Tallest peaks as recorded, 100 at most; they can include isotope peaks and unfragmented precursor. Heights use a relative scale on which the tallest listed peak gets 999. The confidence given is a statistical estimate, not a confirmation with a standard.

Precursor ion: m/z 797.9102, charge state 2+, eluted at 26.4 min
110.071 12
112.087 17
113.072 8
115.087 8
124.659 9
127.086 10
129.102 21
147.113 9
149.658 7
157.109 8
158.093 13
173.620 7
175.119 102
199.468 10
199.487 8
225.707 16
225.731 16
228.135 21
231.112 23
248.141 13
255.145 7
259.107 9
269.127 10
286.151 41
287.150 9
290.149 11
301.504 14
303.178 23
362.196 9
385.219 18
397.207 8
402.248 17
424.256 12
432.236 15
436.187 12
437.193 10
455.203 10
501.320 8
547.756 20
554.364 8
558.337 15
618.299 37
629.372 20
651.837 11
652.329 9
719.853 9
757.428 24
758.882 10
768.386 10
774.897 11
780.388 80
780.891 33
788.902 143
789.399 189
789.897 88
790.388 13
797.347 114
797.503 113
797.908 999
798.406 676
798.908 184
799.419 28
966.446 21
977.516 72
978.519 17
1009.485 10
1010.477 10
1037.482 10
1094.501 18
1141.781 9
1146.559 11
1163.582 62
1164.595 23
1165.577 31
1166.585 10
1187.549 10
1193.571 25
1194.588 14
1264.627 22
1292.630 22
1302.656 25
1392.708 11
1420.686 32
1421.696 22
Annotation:
- y1, 175.119
- y2, 303.178
- y3, 402.248
- y4, 501.320
- y5, 558.337
- y6, 629.372
- y7, 757.428
- y9, 977.516
- y11, 1163.582
- b3, 432.236
- b5, 618.299
- b8, 966.446
- b9, 1037.482
- b10, 1094.501
- b10^2+, 547.756
- b11, 1193.571
- b12, 1292.630
- b13, 1420.686
- y1-H2O, 157.109
- y1-NH3, 158.093
- y2-NH3, 286.151
- y3-NH3, 385.219
- y11-NH3, 1146.559
- y12-NH3, 1302.656
- y12-NH3^2+, 651.837
- b2-NH3, 259.107
- a2, 248.141
- a9, 1009.485
- a11, 1165.577
- a13, 1392.708
- precursor-H2O^2+, 788.902
- precursor-NH3^2+, 789.399
- precursor^2+, 797.908
- int. VQ, 228.135
- immonium R-NH3, 112.087
- precursor-NH3^2+ isotope, 789.897
- precursor^2+ isotope, 798.406
- precursor^2+ 2nd isotope, 798.908
- y9 isotope, 978.519
- a11 isotope, 1166.585
- b13 isotope, 1421.696
Possible peptides:
- QFRGEGYQAGVVQR | 99%
Modifications: none
Molecular formula: C69H107N23O21
Monoisotopic mass: 1593.8012 Da
Intensity explained: 79%
Bond coverage: 9 of 13
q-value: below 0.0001
From protein: Glutamyl-tRNA(Gln) amidotransferase subunit A (gatA, A0ABY6IC52)
Taxon: Streptomyces peucetius
Stretches of unproven order: Q1-R3, G4-E5, G6-Y7

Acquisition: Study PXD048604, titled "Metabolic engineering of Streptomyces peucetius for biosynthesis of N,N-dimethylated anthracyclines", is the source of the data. Species of origin: Streptomyces peucetius subsp. caesius. The peptides result from digestion with trypsin. Acquisition: HCD on Q Exactive HF.